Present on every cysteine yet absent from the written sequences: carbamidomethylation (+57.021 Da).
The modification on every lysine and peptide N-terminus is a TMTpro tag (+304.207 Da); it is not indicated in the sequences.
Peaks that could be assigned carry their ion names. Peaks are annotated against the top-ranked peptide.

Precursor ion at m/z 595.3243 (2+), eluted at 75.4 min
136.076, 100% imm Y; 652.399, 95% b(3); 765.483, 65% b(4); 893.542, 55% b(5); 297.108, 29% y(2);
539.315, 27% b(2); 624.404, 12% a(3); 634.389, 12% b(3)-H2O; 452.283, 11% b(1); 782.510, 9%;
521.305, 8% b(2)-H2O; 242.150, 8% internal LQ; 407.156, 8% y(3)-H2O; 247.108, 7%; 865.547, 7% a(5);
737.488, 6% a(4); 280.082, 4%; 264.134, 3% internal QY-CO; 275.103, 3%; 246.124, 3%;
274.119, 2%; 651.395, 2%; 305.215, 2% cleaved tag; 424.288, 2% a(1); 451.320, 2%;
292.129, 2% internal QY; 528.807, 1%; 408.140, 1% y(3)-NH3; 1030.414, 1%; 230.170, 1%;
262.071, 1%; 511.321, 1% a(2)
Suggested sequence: FSLLQYD
How sure: 98%
PTMs: only the fixed ones
Calculated monoisotopic mass: 1188.6351 Da
Share of listed intensity explained: 93%
Cleavages seen: 5 of 6
Species: Mus musculus
Residues whose order the peaks leave open: Y6-D7

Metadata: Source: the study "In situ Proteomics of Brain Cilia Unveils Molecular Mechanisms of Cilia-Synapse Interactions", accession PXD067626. The sample is from Mus musculus. Proximity biotinylation with an Arl13b-TurboID knock-in mouse was used to map the proteome of primary cilia in brain and compare it with kidney cilia. Streptavidin-enriched biotinylated proteins from TurboID and control tissues were quantified by multiplexed TMTpro proteomics after high-pH fractionation. Streptavidin bead enrichment of biotinylated proteins, on-bead trypsin digestion, TMTpro labelling, pooling, high-pH reversed-phase fractionation (6 or 12 fractions); nanoLC on Accucore C18 with FAIMS on Orbitrap Exploris 480 or Ascend, HCD MS2. Sample details: extract: streptavidin-enriched biotinylated proteins; fraction: fraction 6. Digest: trypsin. Fragmentation used: HCD.